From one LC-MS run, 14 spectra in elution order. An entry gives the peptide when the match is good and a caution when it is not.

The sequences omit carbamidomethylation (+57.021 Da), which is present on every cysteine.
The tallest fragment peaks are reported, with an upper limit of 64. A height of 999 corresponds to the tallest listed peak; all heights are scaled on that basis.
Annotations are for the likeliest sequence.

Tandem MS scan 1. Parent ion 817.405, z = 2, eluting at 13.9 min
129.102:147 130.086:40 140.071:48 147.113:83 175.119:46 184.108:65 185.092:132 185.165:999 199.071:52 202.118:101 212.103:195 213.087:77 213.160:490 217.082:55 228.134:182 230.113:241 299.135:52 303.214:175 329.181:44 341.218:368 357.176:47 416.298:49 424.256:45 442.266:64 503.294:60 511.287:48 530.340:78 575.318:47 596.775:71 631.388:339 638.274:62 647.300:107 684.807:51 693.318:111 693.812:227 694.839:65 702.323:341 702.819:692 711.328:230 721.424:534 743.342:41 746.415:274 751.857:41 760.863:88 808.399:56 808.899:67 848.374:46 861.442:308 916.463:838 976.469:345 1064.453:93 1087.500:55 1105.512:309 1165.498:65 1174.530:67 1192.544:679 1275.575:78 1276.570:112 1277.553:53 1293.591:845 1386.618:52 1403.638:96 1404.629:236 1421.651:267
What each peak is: nothing assigned
Proposed peptides: unassigned

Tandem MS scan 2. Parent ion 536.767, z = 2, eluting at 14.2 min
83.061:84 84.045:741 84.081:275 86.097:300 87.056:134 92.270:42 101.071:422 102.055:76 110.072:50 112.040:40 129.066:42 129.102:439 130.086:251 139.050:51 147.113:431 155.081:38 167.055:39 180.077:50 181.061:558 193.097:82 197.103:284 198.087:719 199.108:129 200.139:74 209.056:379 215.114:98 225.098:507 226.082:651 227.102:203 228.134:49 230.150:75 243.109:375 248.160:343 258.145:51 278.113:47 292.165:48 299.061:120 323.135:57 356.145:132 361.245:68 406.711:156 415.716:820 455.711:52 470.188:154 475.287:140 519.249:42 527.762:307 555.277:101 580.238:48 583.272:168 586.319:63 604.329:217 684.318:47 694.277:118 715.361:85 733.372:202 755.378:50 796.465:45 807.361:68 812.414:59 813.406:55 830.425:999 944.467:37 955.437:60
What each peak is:
84.045 immonium E-H2O
84.081 immonium K-NH3
86.097 immonium L/I
87.056 immonium N
101.071 a1
102.055 immonium E
129.102 y1-H2O
130.086 y1-NH3
147.113 y1
199.108 internal-PE-CO
200.139 internal-NL-CO
215.114 a2
225.098 b2-H2O
226.082 b2-NH3
227.102 internal-PE
228.134 internal-NL
230.150 y2-H2O
243.109 b2
248.160 y2
323.135 b3-NH3
356.145 internal-PEE
361.245 y3
406.711 y7-H2O 2+
415.716 y7 2+
470.188 internal-NPEE
475.287 y4
527.762 precursor-H2O 2+
580.238 b5-H2O
583.272 internal-PEENL
586.319 y5-H2O
604.329 y5
684.318 internal-PEENLT
694.277 b6-H2O
715.361 y6-H2O
733.372 y6
807.361 b7-H2O
812.414 y7-H2O
813.406 y7-NH3
830.425 y7
944.467 y8
Proposed peptides:
- QNPEENLTK (99%)
Modified residues: none; Order taken from the database: none

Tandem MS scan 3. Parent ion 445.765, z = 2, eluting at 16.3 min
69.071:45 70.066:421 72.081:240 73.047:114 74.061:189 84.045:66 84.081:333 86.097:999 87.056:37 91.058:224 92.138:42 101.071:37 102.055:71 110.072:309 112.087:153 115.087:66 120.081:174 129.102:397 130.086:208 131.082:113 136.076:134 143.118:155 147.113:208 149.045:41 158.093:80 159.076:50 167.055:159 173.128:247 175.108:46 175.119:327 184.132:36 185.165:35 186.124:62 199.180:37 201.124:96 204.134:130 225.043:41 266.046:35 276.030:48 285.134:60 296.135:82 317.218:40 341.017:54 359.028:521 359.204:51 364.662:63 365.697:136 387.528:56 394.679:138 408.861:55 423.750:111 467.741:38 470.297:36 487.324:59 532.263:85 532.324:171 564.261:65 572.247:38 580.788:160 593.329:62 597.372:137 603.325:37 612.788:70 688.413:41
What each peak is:
70.066 immonium P
74.061 a1
86.097 immonium L/I
112.087 immonium R-NH3
120.081 immonium F
158.093 y1-NH3
175.108 a2
175.119 y1
359.204 b3
532.324 y4
603.325 b5
Proposed peptides:
- TTRPFLR (90%)
Modified residues: none; Order taken from the database: T1-R3, P4-F5

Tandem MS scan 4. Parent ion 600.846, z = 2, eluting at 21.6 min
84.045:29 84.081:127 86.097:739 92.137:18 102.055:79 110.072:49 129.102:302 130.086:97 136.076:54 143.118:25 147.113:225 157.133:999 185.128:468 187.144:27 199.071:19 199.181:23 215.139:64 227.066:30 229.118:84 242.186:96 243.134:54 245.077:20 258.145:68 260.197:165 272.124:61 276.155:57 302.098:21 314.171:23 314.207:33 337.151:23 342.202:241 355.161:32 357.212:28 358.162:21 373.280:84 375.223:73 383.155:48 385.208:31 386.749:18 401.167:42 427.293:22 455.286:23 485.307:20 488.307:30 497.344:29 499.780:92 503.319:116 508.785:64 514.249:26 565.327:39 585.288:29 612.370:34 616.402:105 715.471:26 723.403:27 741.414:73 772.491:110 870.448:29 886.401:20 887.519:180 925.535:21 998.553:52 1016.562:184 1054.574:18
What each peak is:
84.045 immonium E-H2O
84.081 immonium K-NH3
86.097 immonium L/I
102.055 immonium E
129.102 y1-H2O
130.086 y1-NH3
147.113 y1
157.133 a2
185.128 b2
215.139 internal-LE-CO
227.066 internal-ED-H2O
229.118 internal-VE
242.186 internal-IK
243.134 internal-LE
245.077 internal-ED
258.145 y2-H2O
272.124 internal-DGV
276.155 y2
302.098 internal-EDG
314.171 b3
357.212 y3-H2O
358.162 internal-LED
375.223 y3
385.208 internal-DGVI
386.749 y7 2+
401.167 internal-EDGV
485.307 y4-H2O
499.780 y9-H2O 2+
503.319 y4
508.785 y9 2+
565.327 y10 2+
585.288 b6
616.402 y5
715.471 y6
772.491 y7
887.519 y8
925.535 b9
998.553 y9-H2O
1016.562 y9
1054.574 b10
Proposed peptides:
- ALEDGVIKVEK (99%)
Modified residues: none; Order taken from the database: none

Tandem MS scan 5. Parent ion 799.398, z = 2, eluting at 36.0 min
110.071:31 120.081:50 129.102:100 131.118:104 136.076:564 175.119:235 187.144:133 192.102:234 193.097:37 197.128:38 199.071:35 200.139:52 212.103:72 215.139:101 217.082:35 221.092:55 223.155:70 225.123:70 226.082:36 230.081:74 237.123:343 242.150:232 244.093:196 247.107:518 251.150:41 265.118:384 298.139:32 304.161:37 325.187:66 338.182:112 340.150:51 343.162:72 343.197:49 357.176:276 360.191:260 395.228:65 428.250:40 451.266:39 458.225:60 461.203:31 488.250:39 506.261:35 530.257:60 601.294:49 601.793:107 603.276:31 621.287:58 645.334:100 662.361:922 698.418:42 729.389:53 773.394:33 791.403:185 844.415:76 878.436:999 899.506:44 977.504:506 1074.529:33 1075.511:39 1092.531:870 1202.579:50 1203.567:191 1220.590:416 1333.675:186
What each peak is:
136.076 immonium Y
175.119 y1
187.144 internal-TL-CO
197.128 internal-TL-H2O
199.071 internal-SE-H2O
212.103 internal-PN
215.139 internal-TL
217.082 internal-SE
237.123 a2
242.150 internal-LQ
244.093 internal-QD
247.107 b2-H2O
265.118 b2
325.187 internal-PNL
338.182 y2
343.162 internal-QDV
343.197 internal-TLQ
357.176 internal-LQD
360.191 b3-H2O
451.266 y3
458.225 internal-TLQD
488.250 b4-H2O
506.261 b4
601.793 y10-H2O 2+
603.276 b5-H2O
621.287 b5
645.334 y5-NH3
662.361 y5
773.394 y6-H2O
791.403 y6
878.436 y7
977.504 y8
1074.529 y9-H2O
1075.511 y9-NH3
1092.531 y9
1202.579 y10-H2O
1203.567 y10-NH3
1220.590 y10
1333.675 y11
Proposed peptides:
- YTLQDVSEPNLYR (99%)
Modified residues: none; Order taken from the database: Y1-T2, P9-N10

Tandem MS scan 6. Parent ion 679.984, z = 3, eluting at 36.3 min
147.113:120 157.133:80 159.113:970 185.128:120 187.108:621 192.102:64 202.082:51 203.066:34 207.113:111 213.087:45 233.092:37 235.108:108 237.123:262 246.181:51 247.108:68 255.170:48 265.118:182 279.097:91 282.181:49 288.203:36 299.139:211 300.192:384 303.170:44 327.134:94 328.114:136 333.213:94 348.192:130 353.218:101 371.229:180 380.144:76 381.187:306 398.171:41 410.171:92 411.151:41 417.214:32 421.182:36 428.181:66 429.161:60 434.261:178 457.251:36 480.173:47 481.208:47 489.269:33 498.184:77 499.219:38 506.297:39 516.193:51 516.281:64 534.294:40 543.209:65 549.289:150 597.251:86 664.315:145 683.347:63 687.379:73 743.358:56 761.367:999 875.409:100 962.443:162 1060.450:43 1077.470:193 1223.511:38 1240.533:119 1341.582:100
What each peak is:
147.113 y1
157.133 internal-LA-CO
159.113 a2
185.128 internal-LA
187.108 b2
202.082 internal-SN
203.066 internal-DS
207.113 internal-AY-CO
213.087 internal-PD
235.108 internal-AY
237.123 internal-YT-CO
246.181 y2
247.108 internal-YT-H2O
265.118 internal-YT
279.097 internal-YD
282.181 b3-H2O
299.139 internal-YY-CO
300.192 b3
327.134 internal-YY
328.114 internal-PDD
333.213 y3
348.192 internal-LAY
353.218 b4-H2O
371.229 b4
380.144 internal-TYD
381.187 y7 2+
398.171 internal-AYY
410.171 internal-YYT-H2O
428.181 internal-YYT
429.161 internal-PDDT
434.261 y4
480.173 internal-YDSN
499.219 internal-AYYT
506.297 a5
516.193 internal-PDDTS
516.281 b5-H2O
534.294 b5
543.209 internal-YTYD
549.289 y5
664.315 y6
743.358 y7-H2O
761.367 y7
875.409 y8
962.443 y9
1060.450 y10-NH3
1077.470 y10
1223.511 y11-NH3
1240.533 y11
1341.582 y12
Proposed peptides:
- SVLAYYTYDSNPDDTSVK (99%)
Modified residues: none; Order taken from the database: S1-V2

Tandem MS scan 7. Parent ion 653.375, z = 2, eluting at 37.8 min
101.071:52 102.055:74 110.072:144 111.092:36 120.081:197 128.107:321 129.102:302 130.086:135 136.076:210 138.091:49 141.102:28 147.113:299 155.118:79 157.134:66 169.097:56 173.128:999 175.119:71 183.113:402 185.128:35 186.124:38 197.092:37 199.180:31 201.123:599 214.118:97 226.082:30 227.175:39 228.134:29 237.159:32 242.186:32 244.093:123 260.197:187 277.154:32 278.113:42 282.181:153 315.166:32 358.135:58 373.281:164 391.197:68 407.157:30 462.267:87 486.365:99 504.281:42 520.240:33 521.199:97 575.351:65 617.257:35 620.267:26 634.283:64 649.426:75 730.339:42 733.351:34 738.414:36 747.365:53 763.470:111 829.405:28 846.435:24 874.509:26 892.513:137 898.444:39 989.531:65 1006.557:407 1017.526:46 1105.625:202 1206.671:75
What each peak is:
102.055 immonium E
129.102 y1-H2O
130.086 y1-NH3
136.076 immonium Y
147.113 y1
173.128 a2
183.113 b2-H2O
186.124 internal-VN-CO
199.180 internal-LL-CO
201.123 b2
214.118 internal-VN
226.082 internal-NE-H2O
227.175 internal-LL
242.186 y2-H2O
244.093 internal-NE
260.197 y2
277.154 internal-YL
278.113 internal-NY
282.181 b3-H2O
315.166 internal-TVN
358.135 internal-NEN
373.281 y3
391.197 internal-NYL
407.157 internal-ENY
486.365 y4
504.281 internal-NYLL
520.240 internal-ENYL
521.199 internal-NENY
649.426 y5
763.470 y6
874.509 y7-H2O
892.513 y7
989.531 y8-NH3
1006.557 y8
1105.625 y9
1206.671 y10
Proposed peptides:
- VTVNENYLLLK (99%)
Modified residues: none; Order taken from the database: none

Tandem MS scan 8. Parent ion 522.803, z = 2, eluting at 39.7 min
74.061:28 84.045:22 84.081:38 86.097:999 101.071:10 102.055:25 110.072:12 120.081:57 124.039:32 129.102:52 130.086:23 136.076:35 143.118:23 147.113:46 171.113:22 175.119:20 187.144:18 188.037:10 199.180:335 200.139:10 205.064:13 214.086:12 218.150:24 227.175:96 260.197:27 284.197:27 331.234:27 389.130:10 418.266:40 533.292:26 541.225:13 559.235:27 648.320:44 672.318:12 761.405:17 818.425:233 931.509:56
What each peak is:
84.081 immonium K-NH3
86.097 immonium L/I
129.102 y1-H2O
130.086 y1-NH3
143.118 internal-LG-CO
147.113 y1
171.113 internal-LG
199.180 a2
227.175 b2
260.197 y2
284.197 b3
331.234 y3
389.130 internal-DDSA
418.266 y4
533.292 y5
648.320 y6
761.405 y7
818.425 y8
931.509 y9
Proposed peptides:
- ILGLDDSALK (99%)
Modified residues: none; Order taken from the database: none

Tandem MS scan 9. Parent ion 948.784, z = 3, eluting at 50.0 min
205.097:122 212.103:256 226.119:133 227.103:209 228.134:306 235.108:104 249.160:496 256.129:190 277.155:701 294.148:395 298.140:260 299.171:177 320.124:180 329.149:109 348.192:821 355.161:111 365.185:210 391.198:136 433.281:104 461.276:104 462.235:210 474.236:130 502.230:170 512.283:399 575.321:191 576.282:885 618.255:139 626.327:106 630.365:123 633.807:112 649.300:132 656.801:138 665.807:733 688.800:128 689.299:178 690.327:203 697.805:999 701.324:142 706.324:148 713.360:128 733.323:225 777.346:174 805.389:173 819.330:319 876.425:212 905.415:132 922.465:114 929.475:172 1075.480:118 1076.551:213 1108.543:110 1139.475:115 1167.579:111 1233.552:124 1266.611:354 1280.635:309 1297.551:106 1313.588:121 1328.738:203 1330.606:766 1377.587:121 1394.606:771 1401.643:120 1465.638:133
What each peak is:
205.097 internal-GF
212.103 internal-NP
226.119 internal-APG
227.103 internal-PE
228.134 internal-IN
235.108 internal-YA
249.160 a2
256.129 internal-PGT
277.155 b2
294.148 y2
298.140 internal-PEA
299.171 internal-AIN
348.192 b3
355.161 internal-PEAG
365.185 y3
433.281 a4
461.276 b4
462.235 internal-YAIN
502.230 internal-PEAGF
512.283 y5-CH4SO
575.321 b5
576.282 y5
618.255 internal-PGTSM[Oxidation]Q
626.327 y6-CH4SO
649.300 internal-PEAGFF
665.807 y13-CH4SO 2+
688.800 y13-H2O 2+
689.299 y13-NH3 2+
690.327 y6
697.805 y13 2+
701.324 y14-CH4SO 2+
713.360 y7-CH4SO
733.323 y14 2+
905.415 y8
929.475 b9
1075.480 y10-CH4SO
1076.551 b10
1139.475 y10
1233.552 y12-CH4SO
1280.635 b12
1297.551 y12
1330.606 y13-CH4SO
1377.587 y13-NH3
1394.606 y13
1401.643 y14-CH4SO
1465.638 y14
Proposed peptides:
- LYAINPEAGFFGVAPGTSM[Oxidation]QSNPNAM[Oxidation]K (99%)
Modified residues: oxidation on M19 and oxidation on M26; Order taken from the database: L1-Y2, P6-G9, F11-G12, G16-T17, S18-M19, Q20-S21, P23-N24, M26-K27

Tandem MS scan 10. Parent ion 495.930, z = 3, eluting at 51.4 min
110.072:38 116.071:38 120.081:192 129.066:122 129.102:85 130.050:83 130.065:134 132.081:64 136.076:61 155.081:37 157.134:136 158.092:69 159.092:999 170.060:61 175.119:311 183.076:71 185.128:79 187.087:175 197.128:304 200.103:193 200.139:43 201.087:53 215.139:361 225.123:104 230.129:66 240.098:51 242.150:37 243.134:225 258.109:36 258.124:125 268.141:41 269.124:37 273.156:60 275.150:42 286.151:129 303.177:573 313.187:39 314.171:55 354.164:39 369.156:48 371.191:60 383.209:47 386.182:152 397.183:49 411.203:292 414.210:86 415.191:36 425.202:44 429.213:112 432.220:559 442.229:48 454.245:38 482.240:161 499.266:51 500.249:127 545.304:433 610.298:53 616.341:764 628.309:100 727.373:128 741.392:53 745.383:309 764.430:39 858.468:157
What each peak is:
157.134 internal-AL-CO
158.092 y1-NH3
159.092 immonium W
175.119 y1
183.076 internal-EA-H2O
185.128 internal-AL
200.103 internal-AQ
201.087 internal-EA
215.139 a2
225.123 b2-H2O
230.129 internal-WA-CO
240.098 internal-EQ-H2O
242.150 internal-QL
243.134 b2
258.109 internal-EQ
258.124 internal-WA
273.156 y4 2+
286.151 y2-NH3
303.177 y2
313.187 internal-AQL
314.171 internal-LEA
371.191 internal-QLE
386.182 internal-WAQ
411.203 b3-H2O
414.210 y3-H2O
415.191 y3-NH3
429.213 b3
432.220 y3
442.229 internal-AQLE
482.240 b4-H2O
499.266 internal-LWAQ
500.249 b4
545.304 y4
610.298 b5-H2O
616.341 y5
628.309 b5
727.373 y6-H2O
741.392 b6
745.383 y6
858.468 y7
Proposed peptides:
- ELWAQLEALEQR (99%)
Modified residues: none; Order taken from the database: E1-L2

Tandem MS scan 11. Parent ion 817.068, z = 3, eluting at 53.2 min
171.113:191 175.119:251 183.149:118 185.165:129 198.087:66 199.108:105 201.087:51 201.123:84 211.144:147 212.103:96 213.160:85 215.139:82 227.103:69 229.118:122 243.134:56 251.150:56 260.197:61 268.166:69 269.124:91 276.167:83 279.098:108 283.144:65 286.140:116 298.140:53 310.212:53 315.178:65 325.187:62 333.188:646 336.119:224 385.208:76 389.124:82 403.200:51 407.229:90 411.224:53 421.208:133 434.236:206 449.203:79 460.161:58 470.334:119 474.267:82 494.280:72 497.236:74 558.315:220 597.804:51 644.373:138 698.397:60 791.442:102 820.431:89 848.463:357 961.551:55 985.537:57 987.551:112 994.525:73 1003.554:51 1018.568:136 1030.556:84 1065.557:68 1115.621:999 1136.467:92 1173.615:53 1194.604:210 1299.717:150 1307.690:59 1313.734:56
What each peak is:
175.119 y1
268.166 internal-PGI
269.124 internal-GNP
279.098 b2
286.140 internal-DGL
325.187 internal-PGIG
336.119 b3
385.208 internal-DGLV
389.124 internal-CGGN
421.208 a4
449.203 b4
558.315 y11 2+
644.373 y6
791.442 y7
848.463 y8
961.551 y9
1018.568 y10
1115.621 y11
1136.467 b11
1313.734 y13
Proposed peptides:
- YDGLVEACGGNPTPGIGFALGVER (90%)
Modified residues: only the fixed ones; Order taken from the database: Y1-D2, V5-N11, P12-T13, A19-E23

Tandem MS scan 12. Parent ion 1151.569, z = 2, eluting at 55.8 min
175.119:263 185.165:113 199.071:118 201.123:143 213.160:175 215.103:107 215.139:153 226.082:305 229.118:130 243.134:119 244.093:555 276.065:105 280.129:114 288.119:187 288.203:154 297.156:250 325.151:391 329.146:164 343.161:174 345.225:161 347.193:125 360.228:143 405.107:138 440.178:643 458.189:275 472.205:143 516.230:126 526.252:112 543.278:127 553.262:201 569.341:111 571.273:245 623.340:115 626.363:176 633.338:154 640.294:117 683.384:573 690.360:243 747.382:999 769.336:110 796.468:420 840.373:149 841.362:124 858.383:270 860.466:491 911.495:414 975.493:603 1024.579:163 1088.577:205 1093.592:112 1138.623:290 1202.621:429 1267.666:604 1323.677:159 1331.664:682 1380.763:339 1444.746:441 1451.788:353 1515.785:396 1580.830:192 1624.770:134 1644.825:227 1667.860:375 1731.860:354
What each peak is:
175.119 y1
201.123 internal-LS
215.103 internal-VD
215.139 internal-IE-CO
226.082 b2-H2O
229.118 internal-DL
243.134 internal-IE
244.093 b2
288.119 internal-SEA
288.203 y2
325.151 b3-H2O
329.146 internal-NVD
343.161 b3
440.178 b4-H2O
458.189 b4
472.205 internal-ENID
543.278 a5
553.262 b5-H2O
569.341 y5-CH4SO
571.273 b5
626.363 y6-CH4SO
633.338 y5
640.294 b6-H2O
683.384 y7-CH4SO
690.360 y6
747.382 y7
769.336 b7-H2O
796.468 y8-CH4SO
840.373 b8-H2O
841.362 b8-NH3
858.383 b8
860.466 y8
911.495 y9-CH4SO
975.493 y9
1024.579 y10-CH4SO
1088.577 y10
1138.623 y11-CH4SO
1202.621 y11
1267.666 y12-CH4SO
1331.664 y12
1444.746 y13
1451.788 y14-CH4SO
1515.785 y14
1580.830 y15-CH4SO
1644.825 y15
1667.860 y16-CH4SO
1731.860 y16
Proposed peptides:
- ENVDLSEAIENIDIGGPTM[Oxidation]IR (99%)
Modified residues: oxidation on M19; Order taken from the database: E1-N2, P17-M19

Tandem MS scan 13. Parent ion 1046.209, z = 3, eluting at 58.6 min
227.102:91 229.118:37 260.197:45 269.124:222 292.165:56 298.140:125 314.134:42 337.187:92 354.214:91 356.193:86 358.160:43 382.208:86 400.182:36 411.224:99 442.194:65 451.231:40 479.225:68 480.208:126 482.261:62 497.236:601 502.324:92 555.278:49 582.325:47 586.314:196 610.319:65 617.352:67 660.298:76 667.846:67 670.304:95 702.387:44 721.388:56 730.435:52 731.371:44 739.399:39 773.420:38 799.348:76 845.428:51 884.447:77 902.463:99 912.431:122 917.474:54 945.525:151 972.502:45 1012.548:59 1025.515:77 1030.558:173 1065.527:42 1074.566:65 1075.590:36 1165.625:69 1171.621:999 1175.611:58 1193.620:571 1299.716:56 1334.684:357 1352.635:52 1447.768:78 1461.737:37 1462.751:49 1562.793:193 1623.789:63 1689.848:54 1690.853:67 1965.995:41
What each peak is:
227.102 internal-PE
229.118 internal-ID
260.197 y2
269.124 internal-PNG
292.165 b2
298.140 internal-PAE
314.134 internal-PES
358.160 internal-LDE
382.208 internal-PNGI
400.182 internal-NGID
411.224 internal-PAEL
442.194 internal-PESQ
482.261 internal-PAELA
497.236 internal-PNGID
502.324 y4
555.278 internal-PESQL
586.314 y10 2+
610.319 internal-PNGIDI
617.352 y5
667.846 y11 2+
670.304 internal-PESQLD
702.387 b6
730.435 y6
731.371 b14 2+
773.420 b7
845.428 b16 2+
917.474 b9
945.525 y8
972.502 y17 2+
1012.548 b10-H2O
1030.558 b10
1074.566 y9
1165.625 a11
1171.621 y10
1175.611 b11-H2O
1193.620 b11
1334.684 y11
1447.768 y12
1461.737 b14
1462.751 b14 isotope
1562.793 y13
1689.848 b16
1690.853 b16 isotope
1965.995 b18
Proposed peptides:
- KYPAELAGSLYPNGIDIYPESQLDELIK (99%)
Modified residues: none; Order taken from the database: K1-Y2, P3-L6, G8-S9, P12-G14, S21-Q22, E25-L26, I27-K28

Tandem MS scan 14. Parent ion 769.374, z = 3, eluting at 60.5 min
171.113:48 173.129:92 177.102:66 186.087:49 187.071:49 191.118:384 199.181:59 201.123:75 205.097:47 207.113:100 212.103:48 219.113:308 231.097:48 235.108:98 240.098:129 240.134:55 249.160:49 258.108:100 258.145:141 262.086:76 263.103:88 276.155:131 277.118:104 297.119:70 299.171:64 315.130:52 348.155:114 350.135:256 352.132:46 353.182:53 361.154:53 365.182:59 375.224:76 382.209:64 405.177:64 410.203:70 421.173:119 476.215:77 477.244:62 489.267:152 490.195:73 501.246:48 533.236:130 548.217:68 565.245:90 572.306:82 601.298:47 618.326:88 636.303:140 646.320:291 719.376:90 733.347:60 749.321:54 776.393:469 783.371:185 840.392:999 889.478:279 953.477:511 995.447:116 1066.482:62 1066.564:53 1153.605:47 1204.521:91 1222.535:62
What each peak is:
171.113 internal-GI
173.129 internal-IS-CO
177.102 internal-GF-CO
186.087 internal-QG
187.071 internal-DA
191.118 a2
201.123 internal-IS
205.097 internal-GF
207.113 internal-SF-CO
219.113 b2
235.108 internal-SF
240.098 internal-EQ-H2O
258.108 internal-EQ
258.145 y2-H2O
262.086 internal-M[Oxidation]N
263.103 internal-FD
276.155 y2
277.118 internal-FE
297.119 internal-EQG-H2O
299.171 internal-QGI
315.130 internal-EQG
348.155 b3
350.135 internal-SFD
352.132 internal-GFM[Oxidation]
361.154 internal-M[Oxidation]NV
375.224 y3
405.177 internal-FEQ
421.173 internal-SFDA
476.215 b4
477.244 y8 2+
489.267 y4
490.195 internal-M[Oxidation]NVE
533.236 b5
572.306 y5-CH4SO
618.326 a6
636.303 y5
646.320 b6
719.376 y6-CH4SO
733.347 b7
776.393 y7-CH4SO
783.371 y6
840.392 y7
889.478 y8-CH4SO
953.477 y8
995.447 b9
1066.482 b10
1066.564 y9
1222.535 b12-H2O
Proposed peptides:
- AFEQGISFDASSILGFM[Oxidation]NVEK (99%)
Modified residues: oxidation on M17; Order taken from the database: A1-F2, F8-D9, E20-K21

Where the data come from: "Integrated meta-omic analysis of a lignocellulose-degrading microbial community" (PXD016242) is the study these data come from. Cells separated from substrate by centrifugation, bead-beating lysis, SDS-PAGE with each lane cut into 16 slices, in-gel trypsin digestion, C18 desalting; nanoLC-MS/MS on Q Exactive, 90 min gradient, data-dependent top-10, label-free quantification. The sample: organism: SEM1b microbial consortium (Ruminiclostridium thermocellum, Coprothermobacter proteolyticus, Methanothermobacter thermautotrophicus and others); material: cells from culture; medium: spruce cellulose medium; time: 23 h. The proteins had been digested by trypsin. The instrument in this experiment was Q Exactive; ions were fragmented by HCD.